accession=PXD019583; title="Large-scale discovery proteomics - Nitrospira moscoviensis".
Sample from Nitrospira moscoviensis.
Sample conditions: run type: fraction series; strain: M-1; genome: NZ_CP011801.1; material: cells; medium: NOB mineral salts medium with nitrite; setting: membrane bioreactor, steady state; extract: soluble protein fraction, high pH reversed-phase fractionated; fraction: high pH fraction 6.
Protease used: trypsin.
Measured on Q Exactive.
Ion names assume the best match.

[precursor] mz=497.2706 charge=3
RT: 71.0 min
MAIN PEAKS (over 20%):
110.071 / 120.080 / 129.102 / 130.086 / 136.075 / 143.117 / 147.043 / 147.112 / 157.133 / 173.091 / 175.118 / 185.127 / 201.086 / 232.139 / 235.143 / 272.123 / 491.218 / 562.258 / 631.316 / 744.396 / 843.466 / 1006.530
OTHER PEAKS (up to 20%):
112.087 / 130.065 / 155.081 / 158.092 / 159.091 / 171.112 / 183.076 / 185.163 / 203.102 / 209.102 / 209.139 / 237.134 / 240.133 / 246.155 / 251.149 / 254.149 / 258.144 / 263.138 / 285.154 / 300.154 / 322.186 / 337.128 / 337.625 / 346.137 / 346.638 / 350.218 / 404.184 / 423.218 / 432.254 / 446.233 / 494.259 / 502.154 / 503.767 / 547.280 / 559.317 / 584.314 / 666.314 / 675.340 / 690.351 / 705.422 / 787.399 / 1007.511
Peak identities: 110.071 is imm(H) | 120.080 is imm(F) | 129.102 is y1-H2O | 130.065 is y2-NH3^2 | 130.086 is y1-NH3 | 136.075 is imm(Y) | 143.117 is AV-CO internal | 147.112 is y1 | 157.133 is a2 | 171.112 is AV internal | 173.091 is AE-CO internal | 183.076 is AE-H2O internal | 185.127 is b2 | 201.086 is AE internal | 209.102 is HA internal | 235.143 is VY-CO internal | 251.149 is LH internal | 258.144 is y2-H2O | 263.138 is VY internal | 272.123 is AEA internal | 300.154 is EAV internal | 322.186 is LHA internal | 350.218 is VLH internal | 423.218 is y3 | 494.259 is y4 | 503.767 is y8^2 | 631.316 is y5 | 744.396 is y6 | 843.466 is y7 | 1006.530 is y8
Candidates, best first:
  LAEAVYVLHAFEK	99%
Chemical formula: C71H108N16O19
Error: -5.2 ppm
Bond coverage: 8 of 12
Protein: Phage-related protein (NITMOv2_2030, A0A0K2GCY5)
Organism: Nitrospira moscoviensis
Neutral mass: 1488.790 Da